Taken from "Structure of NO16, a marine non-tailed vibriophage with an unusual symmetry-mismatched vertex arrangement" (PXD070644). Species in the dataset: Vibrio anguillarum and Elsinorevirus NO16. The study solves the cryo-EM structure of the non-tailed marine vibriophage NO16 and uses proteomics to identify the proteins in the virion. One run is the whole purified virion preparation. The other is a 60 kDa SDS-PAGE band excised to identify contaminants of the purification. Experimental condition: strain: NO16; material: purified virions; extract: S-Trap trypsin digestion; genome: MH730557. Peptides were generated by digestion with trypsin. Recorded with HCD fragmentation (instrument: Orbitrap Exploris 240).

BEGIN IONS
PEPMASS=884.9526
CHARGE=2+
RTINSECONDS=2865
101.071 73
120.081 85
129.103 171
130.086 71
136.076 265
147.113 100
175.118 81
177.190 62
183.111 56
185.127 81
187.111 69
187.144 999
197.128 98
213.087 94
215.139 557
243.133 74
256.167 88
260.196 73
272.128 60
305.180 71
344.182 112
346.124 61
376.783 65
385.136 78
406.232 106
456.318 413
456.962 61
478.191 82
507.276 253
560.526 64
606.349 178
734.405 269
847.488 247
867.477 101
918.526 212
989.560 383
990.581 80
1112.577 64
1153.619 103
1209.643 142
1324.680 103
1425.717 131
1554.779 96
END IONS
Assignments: y1 +K = 147.113 | y3 +GT = 305.180 | y4 +T = 406.232 | y5 +T = 507.276 | y6 +V = 606.349 | y7 +Q = 734.405 | y8 +I = 847.488 | y9 +A = 918.526 | y10 +A = 989.560 | y12 +GY = 1209.643 | y13 +D = 1324.680 | y14 +T = 1425.717 | y15 +E = 1554.779 | b2 +TL = 215.139 | b3 +E = 344.182 | y1-H2O = 129.103 | y1-NH3 = 130.086 | b2-H2O = 197.128 | a2 = 187.144 | int(AI) = 185.127 | int(LE) = 243.133 | int(AAI) = 256.167 | int(ETD) = 346.124 | Q immonium = 101.071 | Y immonium = 136.076
Call: TLETDGYAAIQVTTGTK
Confidence: 99%
Modifications: none; Elemental formula: C76H125N19O29; Calculated mass: 1767.8891 Da; Intensity explained: 75%; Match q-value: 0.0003; Taxon: Vibrio anguillarum; Neutral mass: 1767.891 Da; Order not fixed by the main ion series: T1-L2, G6-Y7, G15-T16